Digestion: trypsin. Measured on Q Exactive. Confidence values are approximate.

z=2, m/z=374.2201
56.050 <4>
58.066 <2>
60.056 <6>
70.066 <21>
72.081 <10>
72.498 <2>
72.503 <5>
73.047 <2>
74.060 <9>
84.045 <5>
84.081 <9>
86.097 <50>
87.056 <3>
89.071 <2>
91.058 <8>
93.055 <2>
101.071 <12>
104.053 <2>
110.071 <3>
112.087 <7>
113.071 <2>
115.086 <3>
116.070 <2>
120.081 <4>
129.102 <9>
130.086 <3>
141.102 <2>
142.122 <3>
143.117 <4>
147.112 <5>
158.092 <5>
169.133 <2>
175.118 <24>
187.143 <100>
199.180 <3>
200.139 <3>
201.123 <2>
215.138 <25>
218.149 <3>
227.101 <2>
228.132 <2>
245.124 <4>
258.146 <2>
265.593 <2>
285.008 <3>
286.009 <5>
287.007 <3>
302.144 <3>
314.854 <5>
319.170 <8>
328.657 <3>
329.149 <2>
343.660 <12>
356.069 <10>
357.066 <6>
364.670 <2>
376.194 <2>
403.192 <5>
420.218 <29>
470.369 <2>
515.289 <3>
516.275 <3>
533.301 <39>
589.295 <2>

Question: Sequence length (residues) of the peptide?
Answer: Peptide length = 7 residues.

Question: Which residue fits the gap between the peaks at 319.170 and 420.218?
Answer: Between the peaks lies a gap of 101.048, matching threonine (T), for which the residue mass is 101.048.

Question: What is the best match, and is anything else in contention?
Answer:
1. TLITGSR	probable, 95%

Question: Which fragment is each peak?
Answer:
y1 +R: 175.118
y3 +GS: 319.170
y4 +T: 420.218
y5 +I: 533.301
b2 +TL: 215.138
y1-NH3: 158.092
y2-NH3: 245.124
y3-NH3: 302.144
y4-NH3: 403.192
y5-H2O: 515.289
y5-NH3: 516.275
y5-H2O^2: 258.146
a1: 74.060
a2: 187.143
immonium L/I: 86.097
immonium R-NH3: 112.087